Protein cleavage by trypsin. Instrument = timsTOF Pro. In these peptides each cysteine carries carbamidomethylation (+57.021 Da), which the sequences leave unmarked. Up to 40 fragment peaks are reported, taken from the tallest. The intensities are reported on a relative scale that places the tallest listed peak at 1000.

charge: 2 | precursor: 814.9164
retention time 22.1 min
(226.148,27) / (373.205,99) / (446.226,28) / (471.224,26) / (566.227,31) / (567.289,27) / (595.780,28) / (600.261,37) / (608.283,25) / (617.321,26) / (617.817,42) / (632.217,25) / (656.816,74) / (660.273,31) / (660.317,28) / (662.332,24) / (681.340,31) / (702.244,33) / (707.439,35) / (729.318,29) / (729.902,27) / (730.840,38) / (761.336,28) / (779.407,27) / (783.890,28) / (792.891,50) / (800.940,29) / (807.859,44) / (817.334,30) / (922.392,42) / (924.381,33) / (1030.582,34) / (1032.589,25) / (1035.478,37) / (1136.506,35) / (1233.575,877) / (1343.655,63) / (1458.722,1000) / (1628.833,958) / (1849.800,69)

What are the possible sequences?
AVPKPTITSSCNPEK - very strong

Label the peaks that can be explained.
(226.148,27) ? / (373.205,99) y3 / (446.226,28) ? / (471.224,26) ? / (566.227,31) ? / (567.289,27) ? / (595.780,28) ? / (600.261,37) ? / (608.283,25) y11-H2O++ / (617.321,26) ? / (617.817,42) ? / (632.217,25) ? / (656.816,74) ? / (660.273,31) ? / (660.317,28) ? / (662.332,24) ? / (681.340,31) y12++ / (702.244,33) ? / (707.439,35) b7 / (729.318,29) ? / (729.902,27) ? / (730.840,38) ? / (761.336,28) ? / (779.407,27) y14++ / (783.890,28) ? / (792.891,50) ? / (800.940,29) ? / (807.859,44) ? / (817.334,30) ? / (922.392,42) y8 / (924.381,33) ? / (1030.582,34) ? / (1032.589,25) ? / (1035.478,37) y9 / (1136.506,35) y10 / (1233.575,877) y11 / (1343.655,63) y12-H2O / (1458.722,1000) y13 / (1628.833,958) precursor / (1849.800,69) ?